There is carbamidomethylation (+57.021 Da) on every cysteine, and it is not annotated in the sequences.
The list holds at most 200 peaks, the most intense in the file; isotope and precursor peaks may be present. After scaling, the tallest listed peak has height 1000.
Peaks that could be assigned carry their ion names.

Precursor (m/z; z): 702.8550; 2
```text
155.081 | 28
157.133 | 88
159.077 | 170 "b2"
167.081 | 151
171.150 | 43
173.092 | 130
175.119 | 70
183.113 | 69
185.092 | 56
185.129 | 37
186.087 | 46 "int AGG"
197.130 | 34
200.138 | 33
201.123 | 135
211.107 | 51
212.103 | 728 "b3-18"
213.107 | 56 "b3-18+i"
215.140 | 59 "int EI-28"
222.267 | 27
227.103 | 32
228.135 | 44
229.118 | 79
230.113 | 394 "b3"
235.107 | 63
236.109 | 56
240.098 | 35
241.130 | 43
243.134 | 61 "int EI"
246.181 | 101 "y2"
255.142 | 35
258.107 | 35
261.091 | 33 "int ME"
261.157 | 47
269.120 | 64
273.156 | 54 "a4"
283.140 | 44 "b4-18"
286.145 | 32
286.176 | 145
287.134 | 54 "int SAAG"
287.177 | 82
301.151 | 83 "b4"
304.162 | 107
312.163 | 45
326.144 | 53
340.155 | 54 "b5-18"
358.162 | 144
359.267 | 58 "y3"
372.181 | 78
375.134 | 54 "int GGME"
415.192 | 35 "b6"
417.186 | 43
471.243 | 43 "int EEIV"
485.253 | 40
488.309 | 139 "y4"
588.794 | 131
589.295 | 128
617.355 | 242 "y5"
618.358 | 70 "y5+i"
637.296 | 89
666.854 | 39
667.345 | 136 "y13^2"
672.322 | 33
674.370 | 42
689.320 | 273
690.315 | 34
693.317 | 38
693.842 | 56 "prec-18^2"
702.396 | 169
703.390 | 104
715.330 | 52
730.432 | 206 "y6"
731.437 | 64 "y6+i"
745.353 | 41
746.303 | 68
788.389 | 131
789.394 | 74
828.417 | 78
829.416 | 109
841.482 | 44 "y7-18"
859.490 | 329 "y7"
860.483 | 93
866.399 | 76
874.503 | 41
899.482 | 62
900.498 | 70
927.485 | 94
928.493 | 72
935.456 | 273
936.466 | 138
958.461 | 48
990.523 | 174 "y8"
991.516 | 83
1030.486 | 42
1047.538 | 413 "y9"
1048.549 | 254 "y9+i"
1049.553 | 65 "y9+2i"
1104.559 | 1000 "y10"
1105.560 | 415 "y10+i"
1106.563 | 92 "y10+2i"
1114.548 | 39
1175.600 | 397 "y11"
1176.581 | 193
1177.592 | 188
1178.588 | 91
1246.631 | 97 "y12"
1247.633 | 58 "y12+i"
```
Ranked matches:
1. ASAAGGMEIEEIVK, probability 99%
Mods: none
Chemical formula: C59H101N15O22S
Calculated mass: 1403.6966 Da
Precursor mass error: -0.8 ppm
Share of listed intensity explained: 54%
Backbone bonds with an ion: 12 of 13
Taxon: Aquifex aeolicus
Order not fixed by the main ion series: V13-K14

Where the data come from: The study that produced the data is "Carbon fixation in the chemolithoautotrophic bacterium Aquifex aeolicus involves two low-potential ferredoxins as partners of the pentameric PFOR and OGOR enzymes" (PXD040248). The origin of the sample is Aquifex aeolicus. Sample details: strain: VF5; material: cells; medium: SME mineral medium with thiosulfate under H2/CO2; time: late exponential phase; extract: total protein extract (5% SDS), S-Trap digestion. Proteolytic enzyme: trypsin. Instrument: Q Exactive (fragmentation by HCD).